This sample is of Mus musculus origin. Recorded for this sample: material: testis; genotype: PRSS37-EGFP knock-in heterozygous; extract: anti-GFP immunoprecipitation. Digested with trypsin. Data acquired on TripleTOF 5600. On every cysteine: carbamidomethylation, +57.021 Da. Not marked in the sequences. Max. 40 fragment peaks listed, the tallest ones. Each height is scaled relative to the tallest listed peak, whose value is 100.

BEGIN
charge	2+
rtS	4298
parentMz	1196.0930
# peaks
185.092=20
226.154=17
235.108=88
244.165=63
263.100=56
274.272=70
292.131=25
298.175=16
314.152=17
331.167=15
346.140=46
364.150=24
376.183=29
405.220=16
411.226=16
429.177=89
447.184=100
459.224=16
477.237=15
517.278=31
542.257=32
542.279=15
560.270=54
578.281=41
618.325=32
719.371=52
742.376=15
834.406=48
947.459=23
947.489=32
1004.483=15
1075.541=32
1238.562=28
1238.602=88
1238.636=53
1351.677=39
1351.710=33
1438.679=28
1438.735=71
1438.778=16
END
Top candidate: DFTTLFDLSIYQLDTTCLPK, 99%
Mods: only the fixed ones | Chemical formula: C109H167N23O35S | Monoisotopic mass: 2390.1716 Da | Precursor error: -0.0 ppm | Share of listed intensity explained: 62% | Bonds covered: 13 of 19 | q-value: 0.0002 | Protein match: Intraflagellar transport protein 52 homolog (Ift52, Q62559) | Residues: 287-306 | Organism: Mus musculus | Order not shown by the fragments: D1-F2, T4-L5, F6-L8, C17-L18, P19-K20
Fragment ions: 226.154 y(2)-H2O; 235.108 a(2); 244.165 y(2); 263.100 b(2); 346.140 b(3)-H2O; 364.150 b(3); 376.183 internal-LFD; 447.184 b(4)-H2O; 517.278 y(4); 560.270 b(5)-H2O; 578.281 b(5); 618.325 y(5); 719.371 y(6); 834.406 y(7); 947.489 y(8); 1075.541 y(9); 1238.602 y(10); 1351.677 y(11); 1438.735 y(12)